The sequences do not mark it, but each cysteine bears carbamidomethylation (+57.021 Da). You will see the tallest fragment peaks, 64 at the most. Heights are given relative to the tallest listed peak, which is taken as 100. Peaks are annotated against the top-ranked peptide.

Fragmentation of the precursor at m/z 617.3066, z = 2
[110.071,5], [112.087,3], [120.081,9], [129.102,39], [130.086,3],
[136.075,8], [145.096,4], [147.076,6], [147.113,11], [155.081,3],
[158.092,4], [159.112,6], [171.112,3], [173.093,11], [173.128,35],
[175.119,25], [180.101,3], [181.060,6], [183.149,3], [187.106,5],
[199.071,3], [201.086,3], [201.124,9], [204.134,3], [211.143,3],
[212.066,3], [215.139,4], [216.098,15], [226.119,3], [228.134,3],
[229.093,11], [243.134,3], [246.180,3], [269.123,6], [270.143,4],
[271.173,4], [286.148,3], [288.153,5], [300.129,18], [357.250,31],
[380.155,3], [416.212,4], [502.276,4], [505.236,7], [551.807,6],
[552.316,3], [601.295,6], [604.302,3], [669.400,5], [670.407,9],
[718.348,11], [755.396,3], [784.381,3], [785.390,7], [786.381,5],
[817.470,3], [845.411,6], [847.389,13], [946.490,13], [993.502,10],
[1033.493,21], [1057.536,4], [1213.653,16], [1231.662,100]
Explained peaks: 175.12 -> y1; 505.24 -> y4; 604.30 -> y5; 718.35 -> y6; 847.39 -> y7; 1033.49 -> y9; 201.12 -> b2; 288.15 -> b3; 158.09 -> y1-NH3; 270.14 -> b3-H2O; 173.13 -> a2; 112.09 -> imm R-NH3
Likeliest peptide: SISVENVESNR, probability 99%
Molecular formula: C49H84N16O21; Error: -0.8 ppm; Share of listed intensity explained: 23%; Cleavages seen: 7 of 10; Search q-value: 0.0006; Source protein: Fructose-bisphosphate aldolase (LOC100832935, I1GXE4); Measured neutral mass: 1232.599 Da

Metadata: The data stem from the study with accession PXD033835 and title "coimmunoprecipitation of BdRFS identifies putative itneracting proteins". The sample was obtained from Brachypodium distachyon. Cleavage enzyme: trypsin. Instrument of acquisition: Q Exactive HF. Charge deconvolution was applied to those fragments whose charge was readable.